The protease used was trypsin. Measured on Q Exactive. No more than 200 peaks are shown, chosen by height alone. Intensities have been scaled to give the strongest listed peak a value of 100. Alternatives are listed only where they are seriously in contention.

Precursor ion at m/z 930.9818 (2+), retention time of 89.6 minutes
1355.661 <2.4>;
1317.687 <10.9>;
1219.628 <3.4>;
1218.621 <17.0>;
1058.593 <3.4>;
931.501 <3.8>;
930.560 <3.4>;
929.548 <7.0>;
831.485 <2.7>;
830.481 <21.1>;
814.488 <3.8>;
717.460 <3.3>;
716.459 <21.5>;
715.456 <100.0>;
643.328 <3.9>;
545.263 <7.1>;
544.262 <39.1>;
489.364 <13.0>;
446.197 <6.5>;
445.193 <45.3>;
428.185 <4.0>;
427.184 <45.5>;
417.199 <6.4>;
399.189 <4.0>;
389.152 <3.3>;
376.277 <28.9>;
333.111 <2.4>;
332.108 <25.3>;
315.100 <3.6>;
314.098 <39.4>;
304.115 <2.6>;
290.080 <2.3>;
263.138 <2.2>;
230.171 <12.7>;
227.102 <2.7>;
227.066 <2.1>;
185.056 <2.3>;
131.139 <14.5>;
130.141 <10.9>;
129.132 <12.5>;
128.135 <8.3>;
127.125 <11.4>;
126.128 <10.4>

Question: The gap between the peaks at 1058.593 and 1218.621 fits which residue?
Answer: Difference 160.028, in line with cysteine (C) with carbamidomethylation (residue mass 160.031).

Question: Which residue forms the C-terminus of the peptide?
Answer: K, that is, lysine.

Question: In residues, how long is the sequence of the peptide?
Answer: Its length is 14 residues.

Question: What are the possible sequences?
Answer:
  [Acetyl]-SDSLVVC[Carbamidomethyl]EVDPELK[TMT6plex] [near certain]

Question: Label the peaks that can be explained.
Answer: 715.456 is y4, 427.184 is b4-H2O, 445.193 is b4, 314.098 is b3-H2O, 544.262 is b5, 376.277 is y1, 332.108 is b3, 716.459 is y4 iso1, 830.481 is y5, 1218.621 is y8, 131.139 is tag reporter, 489.364 is y2, 230.171 is intact tag, 129.132 is tag reporter, 127.125 is tag reporter, 130.141 is tag reporter, 1317.687 is y9, 126.128 is tag reporter, 128.135 is tag reporter, 545.263 is b5 iso1, 446.197 is b4 iso1, 417.199 is a4, 428.185 is b4-H2O iso1, 643.328 is b6, 315.100 is b3-H2O iso1, 1219.628 is y8 iso1, 1058.593 is y7, 717.460 is y4 iso2, 389.152 is internal VC[Carbamidomethyl]E, 831.485 is y5 iso1, 227.102 is internal PE, 304.115 is a3, 333.111 is b3 iso1, 290.080 is internal C[Carbamidomethyl]E, 227.066 is b2-H2O